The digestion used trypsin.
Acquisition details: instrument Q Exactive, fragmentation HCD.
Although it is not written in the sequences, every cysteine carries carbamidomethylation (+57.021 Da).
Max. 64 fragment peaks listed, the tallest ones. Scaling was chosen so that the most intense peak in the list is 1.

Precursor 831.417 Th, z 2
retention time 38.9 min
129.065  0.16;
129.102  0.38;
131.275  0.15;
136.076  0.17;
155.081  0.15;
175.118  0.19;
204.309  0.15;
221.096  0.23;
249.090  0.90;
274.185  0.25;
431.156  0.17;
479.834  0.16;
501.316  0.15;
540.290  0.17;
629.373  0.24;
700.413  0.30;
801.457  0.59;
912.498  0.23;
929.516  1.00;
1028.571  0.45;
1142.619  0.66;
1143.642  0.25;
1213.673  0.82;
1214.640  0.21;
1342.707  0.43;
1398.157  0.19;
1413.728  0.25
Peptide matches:
- M(ox)TAEANVQTAQINVR	near certain, 99%
Calculated mass: 1660.8203 Da | Matched intensity: 76% | Backbone bonds with an ion: 12 of 14 | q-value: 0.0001
What each peak is:
129.065  0.16 ?;
129.102  0.38 ?;
131.275  0.15 ?;
136.076  0.17 ?;
155.081  0.15 ?;
175.118  0.19 y1;
204.309  0.15 ?;
221.096  0.23 a2;
249.090  0.90 b2;
274.185  0.25 y2;
431.156  0.17 b4-18;
479.834  0.16 ?;
501.316  0.15 y4;
540.290  0.17 ?;
629.373  0.24 y5;
700.413  0.30 y6;
801.457  0.59 y7;
912.498  0.23 y8-17;
929.516  1.00 y8;
1028.571  0.45 y9;
1142.619  0.66 y10;
1143.642  0.25 ?;
1213.673  0.82 y11;
1214.640  0.21 ?;
1342.707  0.43 y12;
1398.157  0.19 ?;
1413.728  0.25 y13